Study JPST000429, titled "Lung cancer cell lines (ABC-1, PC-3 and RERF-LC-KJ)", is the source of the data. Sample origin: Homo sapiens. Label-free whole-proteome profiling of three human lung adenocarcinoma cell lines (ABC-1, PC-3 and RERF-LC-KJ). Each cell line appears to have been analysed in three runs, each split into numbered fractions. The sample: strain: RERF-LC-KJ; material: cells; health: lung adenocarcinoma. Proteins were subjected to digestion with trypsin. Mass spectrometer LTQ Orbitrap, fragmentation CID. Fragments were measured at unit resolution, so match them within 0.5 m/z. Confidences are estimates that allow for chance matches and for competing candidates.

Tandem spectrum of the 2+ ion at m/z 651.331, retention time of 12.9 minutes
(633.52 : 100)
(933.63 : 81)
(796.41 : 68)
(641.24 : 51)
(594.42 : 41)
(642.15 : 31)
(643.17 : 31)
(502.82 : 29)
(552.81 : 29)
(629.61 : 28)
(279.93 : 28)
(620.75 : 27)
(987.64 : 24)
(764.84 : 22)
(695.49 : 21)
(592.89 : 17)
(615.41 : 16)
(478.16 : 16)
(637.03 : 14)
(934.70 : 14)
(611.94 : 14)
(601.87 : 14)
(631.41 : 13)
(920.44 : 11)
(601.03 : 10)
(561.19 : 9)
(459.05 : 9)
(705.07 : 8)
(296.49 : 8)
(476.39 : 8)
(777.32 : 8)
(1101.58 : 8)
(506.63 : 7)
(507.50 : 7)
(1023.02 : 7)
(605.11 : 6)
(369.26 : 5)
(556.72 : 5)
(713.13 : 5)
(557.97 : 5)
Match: TPVAHTTSASSSR
How sure: 99%
Other contenders: none
Molecular formula: C52H88N18O21; Calculated monoisotopic mass: 1300.6371 Da; Bonds covered: 6 of 12; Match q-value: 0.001; Source protein: Mucin-6 (MUC6, Q6W4X9); Location: 1949-1961; Protein's organism: Homo sapiens; Neutral mass: 1300.647 Da; Order taken from the database: P2-V3, S8-R13
Annotated peaks:
mz,ion
594.42,y6
695.49,y7
796.41,y8
933.63,y9
502.82,y10^2
601.03,y12^2
369.26,b4
506.63,b5
987.64,y10-NH3
777.32,b8-H2O
934.70,y9 isotope